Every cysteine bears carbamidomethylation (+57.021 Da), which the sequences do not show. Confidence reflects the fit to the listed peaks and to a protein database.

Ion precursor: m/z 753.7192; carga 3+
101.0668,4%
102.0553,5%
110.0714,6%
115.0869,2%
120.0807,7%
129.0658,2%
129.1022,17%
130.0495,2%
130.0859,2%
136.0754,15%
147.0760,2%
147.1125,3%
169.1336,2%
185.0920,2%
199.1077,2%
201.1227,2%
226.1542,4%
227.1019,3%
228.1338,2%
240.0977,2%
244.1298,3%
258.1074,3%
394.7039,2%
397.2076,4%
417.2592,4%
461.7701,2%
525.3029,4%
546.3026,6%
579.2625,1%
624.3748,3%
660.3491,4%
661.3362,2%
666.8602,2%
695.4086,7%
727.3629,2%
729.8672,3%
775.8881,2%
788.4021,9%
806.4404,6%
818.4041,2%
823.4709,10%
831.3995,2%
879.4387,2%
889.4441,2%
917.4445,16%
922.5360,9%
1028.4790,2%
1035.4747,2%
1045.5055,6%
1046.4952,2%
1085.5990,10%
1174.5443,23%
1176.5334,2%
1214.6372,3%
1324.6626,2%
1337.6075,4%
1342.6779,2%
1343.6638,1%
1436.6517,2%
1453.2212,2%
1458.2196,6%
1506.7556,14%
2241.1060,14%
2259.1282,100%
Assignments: 147.1125 is y(1), 397.2076 is y(3), 199.1077 is y(3)(2+), 525.3029 is y(4), 624.3748 is y(5), 695.4086 is y(6), 823.4709 is y(7), 922.5360 is y(8), 461.7701 is y(8)(2+), 1085.5990 is y(9), 1214.6372 is y(10), 417.2592 is b(3), 546.3026 is b(4), 660.3491 is b(5), 788.4021 is b(6), 394.7039 is b(6)(2+), 917.4445 is b(7), 1045.5055 is b(8), 1174.5443 is b(9), 1337.6075 is b(10), 129.1022 is y(1)-H2O, 130.0859 is y(1)-NH3, 147.0760 is y(2)-NH3(2+), 806.4404 is y(7)-NH3, 727.3629 is y(12)-H2O(2+), 1028.4790 is b(8)-NH3, 579.2625 is b(9)-NH3(2+), 2259.1282 is parent, 228.1338 is int(VQ), 240.0977 is int(QE-H2O), 258.1074 is int(QE), 102.0553 is imm. E, 120.0807 is imm. F, 136.0754 is imm. Y
Potential peptides:
1. RFLENQEQEYVQAVKSYK 0.99
Molecular formula: C101H155N27O32
Precursor mass error: +1.2 ppm
Share of listed intensity explained: 76%
Neutral mass: 2258.136 Da
Residues whose order the peaks leave open: R1-L3, S16-Y17

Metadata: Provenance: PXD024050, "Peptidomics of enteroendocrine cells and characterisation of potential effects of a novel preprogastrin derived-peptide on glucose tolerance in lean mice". organism=Mus musculus. The spectra come from peptides that were not subjected to protease digestion. Instrument: Q Exactive.